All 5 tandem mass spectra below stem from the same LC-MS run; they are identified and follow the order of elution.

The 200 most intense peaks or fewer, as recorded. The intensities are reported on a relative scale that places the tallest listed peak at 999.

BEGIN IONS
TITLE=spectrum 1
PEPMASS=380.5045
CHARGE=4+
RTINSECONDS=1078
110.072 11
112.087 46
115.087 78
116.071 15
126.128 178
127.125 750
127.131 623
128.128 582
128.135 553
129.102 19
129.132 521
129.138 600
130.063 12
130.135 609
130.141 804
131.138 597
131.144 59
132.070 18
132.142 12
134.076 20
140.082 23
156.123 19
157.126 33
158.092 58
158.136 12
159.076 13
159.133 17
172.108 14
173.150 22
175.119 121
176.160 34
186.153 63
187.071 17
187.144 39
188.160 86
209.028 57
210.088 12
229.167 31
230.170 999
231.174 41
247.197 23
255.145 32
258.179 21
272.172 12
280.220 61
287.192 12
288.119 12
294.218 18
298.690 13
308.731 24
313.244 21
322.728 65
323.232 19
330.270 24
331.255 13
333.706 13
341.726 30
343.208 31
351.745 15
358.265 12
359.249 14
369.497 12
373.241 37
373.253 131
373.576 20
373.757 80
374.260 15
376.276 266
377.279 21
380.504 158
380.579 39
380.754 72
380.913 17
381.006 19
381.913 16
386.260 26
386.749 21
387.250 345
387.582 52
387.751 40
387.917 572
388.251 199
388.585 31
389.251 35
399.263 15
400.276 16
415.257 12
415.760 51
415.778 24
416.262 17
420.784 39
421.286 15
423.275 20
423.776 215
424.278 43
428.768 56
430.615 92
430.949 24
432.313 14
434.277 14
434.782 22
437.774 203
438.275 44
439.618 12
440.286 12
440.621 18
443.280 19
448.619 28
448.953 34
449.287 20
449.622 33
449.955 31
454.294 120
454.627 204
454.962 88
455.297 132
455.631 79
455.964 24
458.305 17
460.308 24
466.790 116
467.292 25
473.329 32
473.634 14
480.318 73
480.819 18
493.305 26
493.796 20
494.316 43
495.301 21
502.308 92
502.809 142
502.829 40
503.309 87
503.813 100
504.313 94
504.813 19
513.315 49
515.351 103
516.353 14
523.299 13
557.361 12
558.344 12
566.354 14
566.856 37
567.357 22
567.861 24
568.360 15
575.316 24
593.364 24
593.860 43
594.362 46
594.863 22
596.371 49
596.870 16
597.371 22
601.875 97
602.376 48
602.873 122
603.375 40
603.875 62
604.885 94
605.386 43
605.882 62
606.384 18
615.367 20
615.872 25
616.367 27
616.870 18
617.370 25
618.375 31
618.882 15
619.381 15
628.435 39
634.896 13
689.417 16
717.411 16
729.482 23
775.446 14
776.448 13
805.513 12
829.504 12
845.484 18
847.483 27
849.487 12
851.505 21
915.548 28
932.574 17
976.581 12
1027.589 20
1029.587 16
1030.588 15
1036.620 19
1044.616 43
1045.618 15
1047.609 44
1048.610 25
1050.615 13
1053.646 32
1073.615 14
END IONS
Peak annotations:
* 376.276 = y1
* 932.574 = y6
* 466.790 = y6(2+)
* 294.218 = b1(2+)
* 322.728 = b2(2+)
* 387.250 = b3(2+)
* 437.774 = b4(2+)
* 494.316 = b5(2+)
* 358.265 = y1-18
* 359.249 = y1-17
* 515.351 = y2-17
* 258.179 = y2-17(2+)
* 628.435 = y3-17
* 729.482 = y4-17
* 915.548 = y6-17
* 428.768 = b4-18(2+)
* 380.504 = p(4+)
* 112.087 = imm(R-17)
* 230.170 = intact tag
* 126.128 = tag reporter
* 127.125 = tag reporter
* 127.131 = tag reporter
* 128.128 = tag reporter
* 128.135 = tag reporter
* 129.132 = tag reporter
* 129.138 = tag reporter
* 130.135 = tag reporter
* 130.141 = tag reporter
* 131.138 = tag reporter
* 131.144 = tag reporter
* 132.142 = tag reporter M+1
* 231.174 = intact tag M+1
* 323.232 = b2(2+) M+1
* 377.279 = y1 M+1
* 380.754 = p(4+) M+1
* 381.006 = p(4+) M+2
* 387.751 = b3(2+) M+1
* 438.275 = b4(2+) M+1
* 467.292 = y6(2+) M+1
* 516.353 = y2-17 M+1
Top candidate: [TMT6plex]-K[TMT6plex]GETLRK[TMT6plex] [98%]
Formula: C59[13C]12H126N15[15N]3O17; Theoretical neutral mass: 1517.9862 Da; Error: +1.8 ppm; Intensity explained: 58%; Observed mass: 1517.989 Da

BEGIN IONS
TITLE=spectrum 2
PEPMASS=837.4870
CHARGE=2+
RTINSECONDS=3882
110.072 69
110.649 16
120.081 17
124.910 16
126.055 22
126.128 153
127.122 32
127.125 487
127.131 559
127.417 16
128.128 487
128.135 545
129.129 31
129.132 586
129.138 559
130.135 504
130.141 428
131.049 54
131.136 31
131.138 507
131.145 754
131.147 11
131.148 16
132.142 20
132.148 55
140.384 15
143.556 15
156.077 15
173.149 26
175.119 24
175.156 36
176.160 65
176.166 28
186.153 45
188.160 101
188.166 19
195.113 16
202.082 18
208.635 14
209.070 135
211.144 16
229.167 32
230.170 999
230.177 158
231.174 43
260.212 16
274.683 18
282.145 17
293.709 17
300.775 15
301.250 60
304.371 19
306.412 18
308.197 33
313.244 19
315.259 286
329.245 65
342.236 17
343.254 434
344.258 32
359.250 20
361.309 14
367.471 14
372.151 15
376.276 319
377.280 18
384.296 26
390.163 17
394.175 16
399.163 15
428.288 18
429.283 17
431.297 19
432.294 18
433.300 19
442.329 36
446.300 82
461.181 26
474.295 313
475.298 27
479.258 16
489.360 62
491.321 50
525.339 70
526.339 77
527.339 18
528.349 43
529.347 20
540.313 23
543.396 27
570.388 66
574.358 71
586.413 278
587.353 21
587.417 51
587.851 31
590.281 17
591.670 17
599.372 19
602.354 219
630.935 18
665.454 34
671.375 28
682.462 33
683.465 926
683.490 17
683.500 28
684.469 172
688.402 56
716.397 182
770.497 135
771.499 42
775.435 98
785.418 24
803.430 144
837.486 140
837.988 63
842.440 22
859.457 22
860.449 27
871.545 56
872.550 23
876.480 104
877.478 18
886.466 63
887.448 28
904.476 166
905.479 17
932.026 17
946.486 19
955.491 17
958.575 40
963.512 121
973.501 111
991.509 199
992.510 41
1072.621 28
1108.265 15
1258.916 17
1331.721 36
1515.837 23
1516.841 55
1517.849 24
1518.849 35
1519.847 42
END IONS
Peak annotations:
* 376.276 = y1
* 489.360 = y2
* 586.413 = y3
* 683.465 = y4
* 770.497 = y5
* 871.545 = y6
* 958.575 = y7
* 1072.621 = y8
* 1331.721 = y10
* 343.254 = b1
* 474.295 = b2
* 602.354 = b3
* 716.397 = b4
* 803.430 = b5
* 904.476 = b6
* 991.509 = b7
* 359.250 = y1-17
* 665.454 = y4-18
* 785.418 = b5-18
* 886.466 = b6-18
* 887.448 = b6-17
* 973.501 = b7-18
* 315.259 = a1
* 446.300 = a2
* 574.358 = a3
* 688.402 = a4
* 775.435 = a5
* 876.480 = a6
* 963.512 = a7
* 837.486 = p(2+)
* 195.113 = PP internal
* 202.082 = NS internal
* 211.144 = PL internal
* 282.145 = SPP internal
* 308.197 = PPL internal
* 390.163 = NSTS internal
* 461.181 = MQNS internal
* 230.170 = intact tag
* 126.128 = tag reporter
* 127.122 = tag reporter
* 127.125 = tag reporter
* 127.131 = tag reporter
* 128.128 = tag reporter
* 128.135 = tag reporter
* 129.129 = tag reporter
* 129.132 = tag reporter
* 129.138 = tag reporter
* 130.135 = tag reporter
* 130.141 = tag reporter
* 131.136 = tag reporter
* 131.138 = tag reporter
* 131.145 = tag reporter
* 131.147 = tag reporter
* 131.148 = tag reporter
* 231.174 = intact tag M+1
* 344.258 = b1 M+1
* 377.280 = y1 M+1
* 475.298 = b2 M+1
* 587.417 = y3 M+1
* 684.469 = y4 M+1
* 771.499 = y5 M+1
* 837.988 = p(2+) M+1
* 872.550 = y6 M+1
* 877.478 = a6 M+1
* 905.479 = b6 M+1
* 992.510 = b7 M+1
Top candidate: [TMT6plex]-LMQNSTSPPLK[TMT6plex] [99%]
Formula: C68[13C]8H130N16[15N]2O21S; Theoretical neutral mass: 1672.9588 Da; Error: +0.4 ppm; Intensity explained: 83%; Observed mass: 1672.959 Da

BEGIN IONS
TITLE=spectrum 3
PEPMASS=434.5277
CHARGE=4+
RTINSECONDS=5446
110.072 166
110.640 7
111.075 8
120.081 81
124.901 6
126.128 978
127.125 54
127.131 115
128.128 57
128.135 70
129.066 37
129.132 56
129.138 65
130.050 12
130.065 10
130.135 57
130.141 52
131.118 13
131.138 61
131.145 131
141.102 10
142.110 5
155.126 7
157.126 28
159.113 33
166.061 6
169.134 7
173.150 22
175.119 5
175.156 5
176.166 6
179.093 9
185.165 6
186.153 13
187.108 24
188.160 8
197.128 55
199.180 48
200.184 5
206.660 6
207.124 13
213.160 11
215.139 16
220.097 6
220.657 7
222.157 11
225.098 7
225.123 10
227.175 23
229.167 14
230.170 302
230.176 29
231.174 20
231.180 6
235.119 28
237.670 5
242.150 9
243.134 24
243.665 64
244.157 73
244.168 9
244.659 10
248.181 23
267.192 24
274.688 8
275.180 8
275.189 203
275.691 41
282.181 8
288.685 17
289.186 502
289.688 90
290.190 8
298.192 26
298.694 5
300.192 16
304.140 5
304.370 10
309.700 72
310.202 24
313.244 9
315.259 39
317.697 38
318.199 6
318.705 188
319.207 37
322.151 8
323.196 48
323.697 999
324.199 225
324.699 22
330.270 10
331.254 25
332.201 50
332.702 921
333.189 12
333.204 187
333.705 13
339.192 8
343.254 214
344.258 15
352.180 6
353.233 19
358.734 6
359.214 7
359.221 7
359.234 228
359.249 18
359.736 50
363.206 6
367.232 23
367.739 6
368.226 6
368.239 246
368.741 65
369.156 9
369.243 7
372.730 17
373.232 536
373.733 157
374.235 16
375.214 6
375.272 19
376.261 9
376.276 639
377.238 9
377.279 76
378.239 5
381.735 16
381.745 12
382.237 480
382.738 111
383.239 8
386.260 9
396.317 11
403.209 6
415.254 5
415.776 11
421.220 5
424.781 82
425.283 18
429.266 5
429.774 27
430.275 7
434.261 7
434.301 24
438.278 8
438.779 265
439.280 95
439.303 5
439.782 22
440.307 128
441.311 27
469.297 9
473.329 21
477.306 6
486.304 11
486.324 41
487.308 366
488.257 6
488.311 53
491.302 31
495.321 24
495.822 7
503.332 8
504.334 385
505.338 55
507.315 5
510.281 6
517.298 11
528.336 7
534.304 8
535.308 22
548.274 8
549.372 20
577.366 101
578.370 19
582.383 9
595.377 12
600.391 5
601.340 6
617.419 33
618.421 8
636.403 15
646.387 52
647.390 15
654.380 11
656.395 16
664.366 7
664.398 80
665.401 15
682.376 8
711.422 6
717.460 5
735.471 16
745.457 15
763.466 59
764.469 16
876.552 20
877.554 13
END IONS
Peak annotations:
* 376.276 = y1
* 504.334 = y2
* 617.419 = y3
* 343.254 = b1
* 440.307 = b2
* 577.366 = b3
* 289.186 = b3(2+)
* 664.398 = b4
* 332.702 = b4(2+)
* 763.466 = b5
* 382.237 = b5(2+)
* 876.552 = b6
* 438.779 = b6(2+)
* 495.321 = b7(2+)
* 359.249 = y1-17
* 486.324 = y2-18
* 487.308 = y2-17
* 244.157 = y2-17(2+)
* 600.391 = y3-17
* 646.387 = b4-18
* 323.697 = b4-18(2+)
* 745.457 = b5-18
* 373.232 = b5-18(2+)
* 429.774 = b6-18(2+)
* 315.259 = a1
* 549.372 = a3
* 636.403 = a4
* 735.471 = a5
* 159.113 = SV-28 internal
* 185.165 = VL-28 internal
* 187.108 = SV internal
* 199.180 = LL-28 internal
* 207.124 = PH-28 internal
* 213.160 = VL internal
* 215.139 = LE-28 internal
* 225.098 = HS internal
* 225.123 = LE-18 internal
* 227.175 = LL internal
* 235.119 = PH internal
* 242.150 = IQ internal
* 243.134 = LE internal
* 282.181 = SVL-18 internal
* 300.192 = SVL internal
* 304.140 = PHS-18 internal
* 322.151 = PHS internal
* 421.220 = PHSV internal
* 534.304 = PHSVL internal
* 647.390 = PHSVLL internal
* 110.072 = imm(H)
* 230.170 = intact tag
* 126.128 = tag reporter
* 127.125 = tag reporter
* 127.131 = tag reporter
* 128.128 = tag reporter
* 128.135 = tag reporter
* 129.132 = tag reporter
* 129.138 = tag reporter
* 130.135 = tag reporter
* 130.141 = tag reporter
* 131.138 = tag reporter
* 131.145 = tag reporter
* 111.075 = imm(H) M+1
* 200.184 = LL-28 internal M+1
* 231.174 = intact tag M+1
* 244.659 = y2-17(2+) M+1
* 289.688 = b3(2+) M+1
* 290.190 = b3(2+) M+2
* 324.199 = b4-18(2+) M+1
* 324.699 = b4-18(2+) M+2
* 333.204 = b4(2+) M+1
* 333.705 = b4(2+) M+2
* 344.258 = b1 M+1
* 373.733 = b5-18(2+) M+1
* 374.235 = b5-18(2+) M+2
* 377.279 = y1 M+1
* 382.738 = b5(2+) M+1
* 383.239 = b5(2+) M+2
* 430.275 = b6-18(2+) M+1
* 439.280 = b6(2+) M+1
* 439.782 = b6(2+) M+2
* 441.311 = b2 M+1
* 488.311 = y2-17 M+1
* 495.822 = b7(2+) M+1
* 505.338 = y2 M+1
* 578.370 = b3 M+1
* 618.421 = y3 M+1
* 665.401 = b4 M+1
* 764.469 = b5 M+1
* 877.554 = b6 M+1
Top candidate: [TMT6plex]-LPHSVLLEIQK[TMT6plex] [99%]
Formula: C75[13C]8H141N17[15N]2O20; Theoretical neutral mass: 1734.0809 Da; Error: +0.4 ppm; Intensity explained: 79%; Observed mass: 1734.082 Da

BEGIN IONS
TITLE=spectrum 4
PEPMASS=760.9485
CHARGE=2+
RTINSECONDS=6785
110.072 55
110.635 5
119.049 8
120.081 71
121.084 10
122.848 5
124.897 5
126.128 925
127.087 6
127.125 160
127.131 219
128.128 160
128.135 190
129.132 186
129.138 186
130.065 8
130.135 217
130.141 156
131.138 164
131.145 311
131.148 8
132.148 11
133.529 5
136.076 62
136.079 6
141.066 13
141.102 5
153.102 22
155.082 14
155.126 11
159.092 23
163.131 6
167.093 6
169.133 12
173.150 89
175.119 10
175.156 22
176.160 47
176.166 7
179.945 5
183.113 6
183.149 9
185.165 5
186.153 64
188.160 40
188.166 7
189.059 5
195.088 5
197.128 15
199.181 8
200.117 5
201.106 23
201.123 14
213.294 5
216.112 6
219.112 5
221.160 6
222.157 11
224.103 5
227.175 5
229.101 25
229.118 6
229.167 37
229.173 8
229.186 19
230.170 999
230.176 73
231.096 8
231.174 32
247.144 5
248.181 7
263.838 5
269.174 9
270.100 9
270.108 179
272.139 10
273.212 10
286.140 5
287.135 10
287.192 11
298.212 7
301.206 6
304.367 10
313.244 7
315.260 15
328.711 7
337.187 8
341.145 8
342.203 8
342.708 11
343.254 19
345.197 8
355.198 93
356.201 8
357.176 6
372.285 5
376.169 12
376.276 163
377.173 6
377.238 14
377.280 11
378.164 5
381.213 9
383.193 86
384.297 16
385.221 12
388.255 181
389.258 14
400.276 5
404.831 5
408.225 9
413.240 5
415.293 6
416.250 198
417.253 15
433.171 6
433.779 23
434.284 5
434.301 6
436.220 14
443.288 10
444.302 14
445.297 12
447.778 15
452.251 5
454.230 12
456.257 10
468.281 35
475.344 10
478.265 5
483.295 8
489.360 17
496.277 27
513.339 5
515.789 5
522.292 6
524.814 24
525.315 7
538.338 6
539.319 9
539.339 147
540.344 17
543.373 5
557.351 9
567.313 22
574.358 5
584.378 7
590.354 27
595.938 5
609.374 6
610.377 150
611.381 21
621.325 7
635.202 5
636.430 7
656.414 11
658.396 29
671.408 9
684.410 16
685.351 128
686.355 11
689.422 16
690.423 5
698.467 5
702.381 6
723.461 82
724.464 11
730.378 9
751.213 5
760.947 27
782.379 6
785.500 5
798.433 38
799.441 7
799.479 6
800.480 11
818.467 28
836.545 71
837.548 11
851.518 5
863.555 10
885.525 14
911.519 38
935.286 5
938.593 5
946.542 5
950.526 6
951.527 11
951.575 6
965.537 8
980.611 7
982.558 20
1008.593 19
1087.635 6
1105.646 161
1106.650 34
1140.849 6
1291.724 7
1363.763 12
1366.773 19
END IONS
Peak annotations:
* 376.276 = y1
* 539.339 = y2
* 610.377 = y3
* 723.461 = y4
* 836.545 = y5
* 951.575 = y6
* 1008.593 = y7
* 1105.646 = y8
* 416.250 = b1
* 685.351 = b4
* 798.433 = b5
* 911.519 = b6
* 982.558 = b7
* 1087.635 = y8-18
* 388.255 = a1
* 760.947 = p(2+)
* 270.108 = PGD internal
* 286.140 = GDI internal
* 298.212 = ILA internal
* 342.203 = DIL internal
* 383.193 = PGDI internal
* 413.240 = DILA internal
* 496.277 = PGDIL internal
* 567.313 = PGDILA internal
* 136.076 = imm(Y)
* 159.092 = imm(W)
* 230.170 = intact tag
* 126.128 = tag reporter
* 127.125 = tag reporter
* 127.131 = tag reporter
* 128.128 = tag reporter
* 128.135 = tag reporter
* 129.132 = tag reporter
* 129.138 = tag reporter
* 130.135 = tag reporter
* 130.141 = tag reporter
* 131.138 = tag reporter
* 131.145 = tag reporter
* 131.148 = tag reporter
* 132.148 = tag reporter M+1
* 231.174 = intact tag M+1
* 377.280 = y1 M+1
* 389.258 = a1 M+1
* 417.253 = b1 M+1
* 540.344 = y2 M+1
* 611.381 = y3 M+1
* 686.355 = b4 M+1
* 724.464 = y4 M+1
* 799.441 = b5 M+1
* 837.548 = y5 M+1
* 1106.650 = y8 M+1
Top candidate: [TMT6plex]-WPGDILAYK[TMT6plex] [99%]
Formula: C68[13C]8H115N13[15N]2O17; Theoretical neutral mass: 1519.8804 Da; Error: +1.3 ppm; Intensity explained: 76%; Observed mass: 1519.882 Da

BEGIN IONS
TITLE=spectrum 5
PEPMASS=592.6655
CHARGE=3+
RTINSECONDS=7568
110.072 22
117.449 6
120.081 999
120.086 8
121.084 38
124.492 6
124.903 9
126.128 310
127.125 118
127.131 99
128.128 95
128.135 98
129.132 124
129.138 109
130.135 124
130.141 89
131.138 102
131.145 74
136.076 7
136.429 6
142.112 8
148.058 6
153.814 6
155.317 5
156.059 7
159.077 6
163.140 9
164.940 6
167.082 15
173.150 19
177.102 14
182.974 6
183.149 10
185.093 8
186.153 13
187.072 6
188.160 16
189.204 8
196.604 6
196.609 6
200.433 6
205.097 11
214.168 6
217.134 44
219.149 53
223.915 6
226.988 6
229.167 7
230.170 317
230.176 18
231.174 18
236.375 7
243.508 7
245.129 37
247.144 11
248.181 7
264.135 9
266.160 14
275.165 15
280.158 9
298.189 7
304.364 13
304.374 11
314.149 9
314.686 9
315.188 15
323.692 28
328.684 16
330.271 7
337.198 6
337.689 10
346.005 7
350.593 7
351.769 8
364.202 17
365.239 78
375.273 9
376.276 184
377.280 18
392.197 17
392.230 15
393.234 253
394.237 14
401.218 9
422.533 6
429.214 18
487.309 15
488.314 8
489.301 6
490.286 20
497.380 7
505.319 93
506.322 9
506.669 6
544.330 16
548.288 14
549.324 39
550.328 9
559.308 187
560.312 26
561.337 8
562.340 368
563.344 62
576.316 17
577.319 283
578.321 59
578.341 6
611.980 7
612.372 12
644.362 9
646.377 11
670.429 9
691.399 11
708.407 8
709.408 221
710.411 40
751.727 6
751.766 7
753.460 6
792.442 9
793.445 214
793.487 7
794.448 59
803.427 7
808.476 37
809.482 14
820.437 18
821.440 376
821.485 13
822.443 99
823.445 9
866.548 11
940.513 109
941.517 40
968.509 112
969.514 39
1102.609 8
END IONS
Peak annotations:
* 376.276 = y1
* 505.319 = y2
* 562.340 = y3
* 709.408 = y4
* 808.476 = y5
* 1102.609 = y7
* 393.234 = b1
* 490.286 = b2
* 577.319 = b3
* 821.440 = b5
* 968.509 = b6
* 487.309 = y2-18
* 544.330 = y3-18
* 691.399 = y4-18
* 559.308 = b3-18
* 803.427 = b5-18
* 365.239 = a1
* 549.324 = a3
* 793.445 = a5
* 940.513 = a6
* 159.077 = GE-28 internal
* 167.082 = PS-18 internal
* 177.102 = FG-28 internal
* 185.093 = PS internal
* 187.072 = GE internal
* 205.097 = FG internal
* 217.134 = PF-28 internal
* 219.149 = FV-28 internal
* 245.129 = PF internal
* 247.144 = FV internal
* 392.197 = PFF internal
* 429.214 = PSPF internal
* 120.081 = imm(F)
* 136.076 = imm(Y)
* 230.170 = intact tag
* 126.128 = tag reporter
* 127.125 = tag reporter
* 127.131 = tag reporter
* 128.128 = tag reporter
* 128.135 = tag reporter
* 129.132 = tag reporter
* 129.138 = tag reporter
* 130.135 = tag reporter
* 130.141 = tag reporter
* 131.138 = tag reporter
* 131.145 = tag reporter
* 121.084 = imm(F) M+1
* 231.174 = intact tag M+1
* 377.280 = y1 M+1
* 394.237 = b1 M+1
* 488.314 = y2-18 M+1
* 506.322 = y2 M+1
* 550.328 = a3 M+1
* 560.312 = b3-18 M+1
* 563.344 = y3 M+1
* 578.321 = b3 M+1
* 710.411 = y4 M+1
* 794.448 = a5 M+1
* 809.482 = y5 M+1
* 822.443 = b5 M+1
* 823.445 = b5 M+2
* 941.517 = a6 M+1
* 969.514 = b6 M+1
Top candidate: [TMT6plex]-YPSPFFVFGEK[TMT6plex] [99%]
Formula: C83[13C]8H128N14[15N]2O20; Theoretical neutral mass: 1774.9700 Da; Error: +2.6 ppm; Intensity explained: 90%; Observed mass: 1774.975 Da

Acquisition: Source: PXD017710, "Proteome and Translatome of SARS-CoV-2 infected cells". Sample source (organism): Homo sapiens. Sample details: run type: fraction series; material: cells; fraction: 7. Proteins were proteolysed with trypsin. These are HCD spectra acquired on Q Exactive HF.